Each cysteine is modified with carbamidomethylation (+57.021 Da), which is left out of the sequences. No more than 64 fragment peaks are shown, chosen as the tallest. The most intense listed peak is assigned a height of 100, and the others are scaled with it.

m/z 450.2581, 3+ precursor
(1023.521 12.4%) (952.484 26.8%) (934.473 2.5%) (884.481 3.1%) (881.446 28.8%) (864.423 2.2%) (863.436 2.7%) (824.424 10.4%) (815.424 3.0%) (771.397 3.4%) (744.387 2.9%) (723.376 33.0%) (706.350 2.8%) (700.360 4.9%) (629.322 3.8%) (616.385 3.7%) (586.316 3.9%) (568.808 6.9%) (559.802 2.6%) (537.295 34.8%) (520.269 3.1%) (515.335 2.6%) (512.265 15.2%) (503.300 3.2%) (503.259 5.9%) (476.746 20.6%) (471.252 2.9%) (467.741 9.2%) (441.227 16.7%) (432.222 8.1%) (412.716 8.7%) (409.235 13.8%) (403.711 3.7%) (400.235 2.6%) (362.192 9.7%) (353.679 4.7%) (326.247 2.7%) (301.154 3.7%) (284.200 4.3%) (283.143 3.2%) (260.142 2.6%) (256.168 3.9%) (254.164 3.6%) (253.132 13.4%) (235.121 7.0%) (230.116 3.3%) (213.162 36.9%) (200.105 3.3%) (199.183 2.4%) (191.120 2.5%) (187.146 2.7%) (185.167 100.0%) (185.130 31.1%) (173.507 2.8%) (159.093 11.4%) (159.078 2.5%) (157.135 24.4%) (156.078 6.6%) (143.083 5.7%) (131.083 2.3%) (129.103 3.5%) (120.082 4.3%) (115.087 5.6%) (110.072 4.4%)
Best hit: LVLAAGTWQRPH
Posterior probability: 99%
Not ruled out: none close
PTMs: none | Elemental formula: C62H97N19O15 | Calculated mass: 1347.7412 Da | Precursor mass error: +8.4 ppm | Backbone bonds with an ion: 10 of 11 | From protein: Elongation factor 3A (YEF3, P16521) | Residues: 905-916 | Species: Saccharomyces cerevisiae | Neutral mass: 1347.752 Da
Interpreted peaks:
156.08 y1
253.13 y2
409.24 y3
537.30 y4
723.38 y5
362.19 y5²⁺
824.42 y6
412.72 y6²⁺
881.45 y7
441.23 y7²⁺
952.48 y8
476.75 y8²⁺
1023.52 y9
512.27 y9²⁺
568.81 y10²⁺
213.16 b2
326.25 b3
235.12 y2-H2O
520.27 y4-NH3
706.35 y5-NH3
353.68 y5-NH3²⁺
403.71 y6-H2O²⁺
863.44 y7-H2O
864.42 y7-NH3
432.22 y7-H2O²⁺
934.47 y8-H2O
467.74 y8-H2O²⁺
503.26 y9-H2O²⁺
559.80 y10-H2O²⁺
185.17 a2
115.09 internal AA-CO
131.08 internal GT-CO
143.08 internal AA
157.14 internal LA-CO
159.08 internal GT
185.13 internal LA
200.11 internal AAG
230.12 internal AGT
254.16 internal RP
256.17 internal LAA
284.20 internal VLA
301.15 internal AAGT
471.25 internal WQR
110.07 imm(H)
159.09 imm(W)

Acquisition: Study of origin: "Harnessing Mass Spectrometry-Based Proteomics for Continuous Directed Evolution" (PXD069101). The sample was prepared from Saccharomyces cerevisiae. Experimental condition: method: nano C18 LC, Orbitrap Fusion DDA, label-free. Cleaved with trypsin. Precursor fragmentation: HCD.